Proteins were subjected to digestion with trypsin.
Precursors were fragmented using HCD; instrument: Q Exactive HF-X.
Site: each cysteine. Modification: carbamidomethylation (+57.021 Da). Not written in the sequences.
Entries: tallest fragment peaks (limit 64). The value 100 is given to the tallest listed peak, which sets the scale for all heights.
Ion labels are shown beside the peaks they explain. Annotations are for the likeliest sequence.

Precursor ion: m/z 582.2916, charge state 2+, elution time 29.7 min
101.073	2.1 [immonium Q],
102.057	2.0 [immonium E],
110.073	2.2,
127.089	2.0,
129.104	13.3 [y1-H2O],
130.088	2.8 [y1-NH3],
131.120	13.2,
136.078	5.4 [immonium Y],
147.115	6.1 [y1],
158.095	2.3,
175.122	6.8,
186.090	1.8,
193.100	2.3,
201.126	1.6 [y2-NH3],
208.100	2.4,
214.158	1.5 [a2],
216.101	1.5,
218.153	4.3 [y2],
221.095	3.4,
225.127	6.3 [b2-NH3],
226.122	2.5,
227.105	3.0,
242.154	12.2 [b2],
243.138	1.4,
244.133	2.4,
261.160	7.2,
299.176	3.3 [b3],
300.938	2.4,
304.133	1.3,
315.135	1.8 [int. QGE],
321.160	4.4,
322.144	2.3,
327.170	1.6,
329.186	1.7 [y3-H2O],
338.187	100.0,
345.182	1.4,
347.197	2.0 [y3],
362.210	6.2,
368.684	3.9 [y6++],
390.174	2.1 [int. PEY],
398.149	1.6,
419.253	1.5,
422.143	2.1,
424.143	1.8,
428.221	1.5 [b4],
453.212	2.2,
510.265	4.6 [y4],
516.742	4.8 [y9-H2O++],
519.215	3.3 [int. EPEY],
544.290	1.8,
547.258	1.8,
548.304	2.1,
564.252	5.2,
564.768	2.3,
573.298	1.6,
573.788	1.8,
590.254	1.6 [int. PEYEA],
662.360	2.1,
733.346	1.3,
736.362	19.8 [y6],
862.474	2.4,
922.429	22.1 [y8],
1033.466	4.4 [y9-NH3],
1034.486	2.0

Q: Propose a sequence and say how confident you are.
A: LQGEPEYEAK
Certainty: 99%

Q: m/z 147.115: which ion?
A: m/z 147.115, ion y1, the last residue (K), charge 1+.

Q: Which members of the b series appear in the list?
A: b2, b3 and b4.

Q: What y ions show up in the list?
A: y1, y2, y3, y4, y6 and y8.

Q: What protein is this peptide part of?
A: Elongation factor Tu (tuf, A0A1D2KGU1, Brochothrix thermosphacta), residues 179 to 188.